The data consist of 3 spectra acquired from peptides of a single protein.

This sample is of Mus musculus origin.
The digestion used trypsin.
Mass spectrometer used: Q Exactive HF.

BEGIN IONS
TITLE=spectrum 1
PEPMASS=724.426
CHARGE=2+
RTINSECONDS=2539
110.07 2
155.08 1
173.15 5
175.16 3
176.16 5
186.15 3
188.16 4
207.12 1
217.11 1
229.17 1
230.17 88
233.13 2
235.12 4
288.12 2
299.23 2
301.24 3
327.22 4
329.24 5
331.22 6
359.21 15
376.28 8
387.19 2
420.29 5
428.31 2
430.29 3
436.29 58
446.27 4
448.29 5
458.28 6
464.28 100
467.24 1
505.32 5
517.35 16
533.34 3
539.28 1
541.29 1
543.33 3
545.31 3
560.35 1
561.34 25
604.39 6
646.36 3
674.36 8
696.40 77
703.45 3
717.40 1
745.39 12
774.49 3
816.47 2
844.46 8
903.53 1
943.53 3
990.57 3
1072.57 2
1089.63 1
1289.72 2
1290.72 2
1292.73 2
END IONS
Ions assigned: 376.28 -> y1, 505.32 -> y2, 604.39 -> y3, 703.45 -> y4, 774.49 -> y5, 903.53 -> y6, 990.57 -> y7, 1089.63 -> y8, 359.21 -> b1, 458.28 -> b2, 545.31 -> b3, 674.36 -> b4, 745.39 -> b5, 844.46 -> b6, 943.53 -> b7, 1072.57 -> b8, 331.22 -> a1, 430.29 -> a2, 646.36 -> a4, 717.40 -> a5, 816.47 -> a6, 230.17 -> whole tag
First choice: [+229.1629]-EVSEAVVEK[+229.1629]
Match probability: 99%
Also possible: none

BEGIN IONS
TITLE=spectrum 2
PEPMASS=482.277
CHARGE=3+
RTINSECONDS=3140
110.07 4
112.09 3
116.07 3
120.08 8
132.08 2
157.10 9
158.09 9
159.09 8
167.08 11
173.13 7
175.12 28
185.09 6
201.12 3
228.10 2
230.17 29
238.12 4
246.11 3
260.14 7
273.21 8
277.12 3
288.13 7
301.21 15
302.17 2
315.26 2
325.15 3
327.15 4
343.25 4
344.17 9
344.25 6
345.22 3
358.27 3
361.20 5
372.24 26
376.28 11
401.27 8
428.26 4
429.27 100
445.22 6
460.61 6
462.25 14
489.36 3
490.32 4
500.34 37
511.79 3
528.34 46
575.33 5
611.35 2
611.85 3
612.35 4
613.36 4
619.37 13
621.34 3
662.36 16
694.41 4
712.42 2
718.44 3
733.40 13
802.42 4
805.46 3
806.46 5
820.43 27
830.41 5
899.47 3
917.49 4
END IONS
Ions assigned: 175.12 -> y1, 361.20 -> y2, 462.25 -> y3, 575.33 -> y4, 662.36 -> y5, 733.40 -> y6, 820.43 -> y7, 917.49 -> y8, 301.21 -> b1, 372.24 -> b2, 429.27 -> b3, 528.34 -> b4, 712.42 -> b6, 158.09 -> y1-NH3, 344.17 -> y2-NH3, 445.22 -> y3-NH3, 802.42 -> y7-H2O, 899.47 -> y8-H2O, 694.41 -> b6-H2O, 273.21 -> a1, 344.25 -> a2, 401.27 -> a3, 500.34 -> a4, 157.10 -> internal-GV, 167.08 -> internal-PS-H2O, 173.13 -> internal-SI-CO, 185.09 -> internal-PS, 201.12 -> internal-SI, 228.10 -> internal-SAS-H2O, 246.11 -> internal-SAS, 260.14 -> internal-TW-CO, 288.13 -> internal-TW, 302.17 -> internal-SIT, 112.09 -> immonium R-NH3, 159.09 -> immonium W, 230.17 -> whole tag
First choice: [+229.1629]-AAGVPSASITWR
Match probability: 99%
Also possible: none

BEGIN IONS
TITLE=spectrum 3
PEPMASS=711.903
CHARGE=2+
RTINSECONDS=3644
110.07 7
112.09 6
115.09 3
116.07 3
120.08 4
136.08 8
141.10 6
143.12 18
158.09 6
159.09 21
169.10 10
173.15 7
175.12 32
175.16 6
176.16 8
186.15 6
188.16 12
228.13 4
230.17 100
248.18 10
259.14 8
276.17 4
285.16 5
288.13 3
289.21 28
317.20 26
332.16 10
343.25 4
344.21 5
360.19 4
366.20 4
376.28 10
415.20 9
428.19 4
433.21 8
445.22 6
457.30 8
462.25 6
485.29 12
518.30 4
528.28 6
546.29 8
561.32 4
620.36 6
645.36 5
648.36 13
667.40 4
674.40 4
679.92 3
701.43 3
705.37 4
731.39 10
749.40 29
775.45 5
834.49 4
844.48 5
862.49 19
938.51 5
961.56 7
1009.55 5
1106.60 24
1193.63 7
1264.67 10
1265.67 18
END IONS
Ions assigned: 175.12 -> y1, 276.17 -> y2, 462.25 -> y3, 561.32 -> y4, 674.40 -> y5, 775.45 -> y6, 938.51 -> y7, 1009.55 -> y8, 1106.60 -> y9, 317.20 -> b1, 485.29 -> b3, 648.36 -> b4, 749.40 -> b5, 862.49 -> b6, 961.56 -> b7, 158.09 -> y1-NH3, 259.14 -> y2-NH3, 445.22 -> y3-NH3, 731.39 -> b5-H2O, 844.48 -> b6-H2O, 289.21 -> a1, 457.30 -> a3, 620.36 -> a4, 141.10 -> internal-PA-CO, 169.10 -> internal-PA, 288.13 -> internal-WT, 332.16 -> internal-PAY, 433.21 -> internal-PAYT, 546.29 -> internal-PAYTL, 645.36 -> internal-PAYTLV, 112.09 -> immonium R-NH3, 136.08 -> immonium Y, 159.09 -> immonium W, 230.17 -> whole tag
First choice: [+229.1629]-SPAYTLVWTR
Match probability: 99%
Also possible: none

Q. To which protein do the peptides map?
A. Basement membrane-specific heparan sulfate proteoglycan core protein (Hspg2, Q05793).